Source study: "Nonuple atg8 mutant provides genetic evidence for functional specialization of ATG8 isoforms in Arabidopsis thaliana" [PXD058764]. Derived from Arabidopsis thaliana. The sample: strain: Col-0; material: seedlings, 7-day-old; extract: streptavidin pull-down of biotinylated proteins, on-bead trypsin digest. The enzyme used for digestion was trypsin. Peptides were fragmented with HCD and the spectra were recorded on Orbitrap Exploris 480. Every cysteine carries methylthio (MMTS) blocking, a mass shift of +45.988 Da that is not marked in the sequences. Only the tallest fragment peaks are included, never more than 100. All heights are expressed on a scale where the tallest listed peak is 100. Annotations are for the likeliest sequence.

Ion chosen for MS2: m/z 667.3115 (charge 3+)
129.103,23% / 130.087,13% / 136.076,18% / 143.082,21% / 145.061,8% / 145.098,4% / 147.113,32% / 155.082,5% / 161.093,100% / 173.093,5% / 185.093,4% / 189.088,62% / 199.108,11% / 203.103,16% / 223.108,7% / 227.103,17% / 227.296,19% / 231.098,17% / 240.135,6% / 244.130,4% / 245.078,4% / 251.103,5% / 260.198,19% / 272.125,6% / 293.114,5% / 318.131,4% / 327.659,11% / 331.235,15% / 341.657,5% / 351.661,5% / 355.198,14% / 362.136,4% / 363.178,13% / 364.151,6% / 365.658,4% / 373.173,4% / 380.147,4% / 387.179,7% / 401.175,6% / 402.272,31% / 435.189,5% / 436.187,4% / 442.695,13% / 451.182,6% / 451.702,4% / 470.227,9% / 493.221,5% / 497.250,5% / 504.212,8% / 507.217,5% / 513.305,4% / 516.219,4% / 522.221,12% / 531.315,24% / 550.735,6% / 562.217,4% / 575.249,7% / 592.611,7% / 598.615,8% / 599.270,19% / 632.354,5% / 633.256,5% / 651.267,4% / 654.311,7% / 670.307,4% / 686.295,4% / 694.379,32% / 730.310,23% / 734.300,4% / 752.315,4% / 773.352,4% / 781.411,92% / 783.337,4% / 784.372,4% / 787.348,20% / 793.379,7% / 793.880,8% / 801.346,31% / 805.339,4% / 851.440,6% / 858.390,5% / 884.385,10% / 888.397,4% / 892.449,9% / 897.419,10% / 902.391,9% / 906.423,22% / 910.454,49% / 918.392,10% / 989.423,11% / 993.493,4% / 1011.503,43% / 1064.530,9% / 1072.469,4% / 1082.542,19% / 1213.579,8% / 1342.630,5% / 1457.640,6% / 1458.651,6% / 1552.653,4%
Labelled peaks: 147.113: y1 | 260.198: y2 | 331.235: y3 | 402.272: y4 | 531.315: y5 | 694.379: y6 | 781.411: y7 | 910.454: y8 | 1011.503: y9 | 1082.542: y10 | 1213.579: y11 | 1342.630: y12 | 1457.640: y13 | 793.379: y14^2 | 906.423: y16^2 | 189.088: b2 | 787.348: b7 | 918.392: b8 | 989.423: b9 | 129.103: y1-H2O | 130.087: y1-NH3 | 513.305: y5-H2O | 892.449: y8-H2O | 993.493: y9-H2O | 497.250: y9-H2O^2 | 1064.530: y10-H2O | 784.372: y14-H2O^2 | 897.419: y16-H2O^2 | 451.182: b8-NH3^2 | 1072.469: b10-H2O | 161.093: a2 | 143.082: internal AA | 145.098: internal AT-CO | 155.082: internal AT-H2O | 173.093: internal AT | 185.093: internal SP | 199.108: internal PE-CO | 203.103: internal TE-CO | 223.108: internal SY-CO | 227.103: internal PE | 231.098: internal TE | 244.130: internal KD | 245.078: internal DE | 251.103: internal SY | 272.125: internal EAA | 293.114: internal YE | 318.131: internal TES | 355.198: internal PEK | 362.136: internal ESY-H2O | 364.151: internal YEA | 373.173: internal EKD | 380.147: internal ESY | 435.189: internal YEAA | 470.227: internal PEKD | 504.212: internal KDEM | 599.270: internal PEKDE | 730.310: internal PEKDEM | 136.076: immonium Y | 793.880: y14^2+i | 1458.651: y13+i
Top candidate: TSPEKDEMATESYEAAIK
Match confidence: high, 99%
Modified residues: none
Calculated monoisotopic mass: 1998.9092 Da
Error: +1.7 ppm
Cleavages seen: 15 of 17
Precursor neutral mass: 1998.913 Da
Order not shown by the fragments: T1-S2, P3-E4